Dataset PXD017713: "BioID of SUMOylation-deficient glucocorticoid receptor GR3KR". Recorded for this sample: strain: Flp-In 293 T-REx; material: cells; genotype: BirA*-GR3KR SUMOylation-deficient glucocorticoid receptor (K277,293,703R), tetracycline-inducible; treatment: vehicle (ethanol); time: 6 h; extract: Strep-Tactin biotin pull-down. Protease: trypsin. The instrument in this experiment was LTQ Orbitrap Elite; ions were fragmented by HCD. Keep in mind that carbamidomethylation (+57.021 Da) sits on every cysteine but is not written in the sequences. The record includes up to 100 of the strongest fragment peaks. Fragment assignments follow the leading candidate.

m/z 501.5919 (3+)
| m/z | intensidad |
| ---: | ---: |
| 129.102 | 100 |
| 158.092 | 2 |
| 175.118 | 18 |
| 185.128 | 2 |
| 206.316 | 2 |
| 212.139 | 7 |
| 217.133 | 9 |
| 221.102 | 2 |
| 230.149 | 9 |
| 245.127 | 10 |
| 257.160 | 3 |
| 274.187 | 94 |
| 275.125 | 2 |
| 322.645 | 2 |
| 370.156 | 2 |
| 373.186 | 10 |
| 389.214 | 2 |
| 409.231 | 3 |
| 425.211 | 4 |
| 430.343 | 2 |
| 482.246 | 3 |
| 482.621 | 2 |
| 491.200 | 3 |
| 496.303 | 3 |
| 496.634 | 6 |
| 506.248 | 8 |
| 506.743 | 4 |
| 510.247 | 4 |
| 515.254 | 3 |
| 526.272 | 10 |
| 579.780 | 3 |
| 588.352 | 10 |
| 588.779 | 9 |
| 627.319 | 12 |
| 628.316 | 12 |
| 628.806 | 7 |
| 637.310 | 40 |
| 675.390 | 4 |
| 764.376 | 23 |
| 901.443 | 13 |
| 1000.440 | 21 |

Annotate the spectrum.
y1+: 175.118
y2+: 274.187
y3+: 389.214
y4+: 526.272
y5+: 627.319
y6+: 764.376
y7+: 901.443
y8++: 515.254
y9++: 588.779
y10++: 637.310
y10+++: 425.211
b2+: 230.149
y1-NH3+: 158.092
y2-NH3+: 257.160
y8-H2O++: 506.248
y8-NH3++: 506.743
y9-H2O++: 579.780
y10-NH3++: 628.806
b2-H2O+: 212.139
int(PF-CO): 217.133
int(PF): 245.127
int(HH): 275.125
int(PFQ): 373.186
int(HTHD): 491.200
int(PFQH): 510.247

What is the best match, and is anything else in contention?
TKPFQHHTHDVR (very high, 98%)